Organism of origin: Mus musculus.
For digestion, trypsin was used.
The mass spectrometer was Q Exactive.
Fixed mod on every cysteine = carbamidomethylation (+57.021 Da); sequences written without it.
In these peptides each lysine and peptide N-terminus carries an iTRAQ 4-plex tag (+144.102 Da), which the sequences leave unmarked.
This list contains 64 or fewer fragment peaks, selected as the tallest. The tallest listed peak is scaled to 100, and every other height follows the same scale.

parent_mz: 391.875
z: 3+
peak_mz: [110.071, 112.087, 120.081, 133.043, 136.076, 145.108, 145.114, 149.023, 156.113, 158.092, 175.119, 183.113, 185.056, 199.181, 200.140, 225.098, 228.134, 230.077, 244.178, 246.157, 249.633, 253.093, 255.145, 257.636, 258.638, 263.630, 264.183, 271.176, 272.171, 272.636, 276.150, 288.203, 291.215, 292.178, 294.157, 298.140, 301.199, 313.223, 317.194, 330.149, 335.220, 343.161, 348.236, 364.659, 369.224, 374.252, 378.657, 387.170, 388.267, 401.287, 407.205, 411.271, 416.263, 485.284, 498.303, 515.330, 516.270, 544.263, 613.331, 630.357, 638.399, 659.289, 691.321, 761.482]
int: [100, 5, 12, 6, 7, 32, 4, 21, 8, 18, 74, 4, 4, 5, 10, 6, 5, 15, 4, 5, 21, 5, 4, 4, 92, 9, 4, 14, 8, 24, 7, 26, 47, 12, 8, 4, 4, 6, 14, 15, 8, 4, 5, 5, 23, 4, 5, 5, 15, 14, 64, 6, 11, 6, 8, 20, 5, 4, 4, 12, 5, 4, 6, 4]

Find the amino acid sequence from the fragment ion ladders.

The neutral mass is 1172.603 Da for the 3+ precursor at m/z 391.875.

Series: y; read from: C-terminus; start: water plus a proton (19.018):
y1 175.119: +156.101 = R
y2 288.203: +113.084 = L/I
y3 401.287: +113.084 = L/I
y4 515.330: +114.043 = N
y5 630.357: +115.027 = D
The gap from the last y ion to the whole peptide (MH+) is 543.25, which corresponds to an unassigned stretch

Reading from the N-terminal end, the b series starts at a proton (1.007):
b1 292.178: +291.171 = F with the terminal +144.10
b2 407.205: +115.027 = possibly D
b3 544.263: +137.058 = H
b4 659.289: +115.026 = D

Reading, N- to C-terminus: F<gap 115.027>HDNLLR (unresolved stretches are given as masses). Leu and Ile weigh the same, so both are written L.

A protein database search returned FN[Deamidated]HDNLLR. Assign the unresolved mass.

115.027: N[Deamidated], 115.027 by calculation
The peptide's calculated mass is 1172.606 Da.

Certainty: secure
Peak labels: 175.119 -> y1, 288.203 -> y2, 401.287 -> y3, 515.330 -> y4, 630.357 -> y5, 292.178 -> b1, 407.205 -> b2, 544.263 -> b3, 272.636 -> b3 2+, 659.289 -> b4, 330.149 -> b4 2+, 387.170 -> b5 2+, 158.092 -> y1-NH3, 271.176 -> y2-NH3, 498.303 -> y4-NH3, 613.331 -> y5-NH3, 263.630 -> b3-H2O 2+, 378.657 -> b5-NH3 2+, 264.183 -> a1, 516.270 -> a3, 200.140 -> internal NL-CO, 225.098 -> internal N[Deamidated]H-CO, 228.134 -> internal NL, 230.077 -> internal DN, 253.093 -> internal N[Deamidated]H, 343.161 -> internal DNL, 110.071 -> immonium H, 112.087 -> immonium R-NH3, 120.081 -> immonium F, 145.108 -> cleaved tag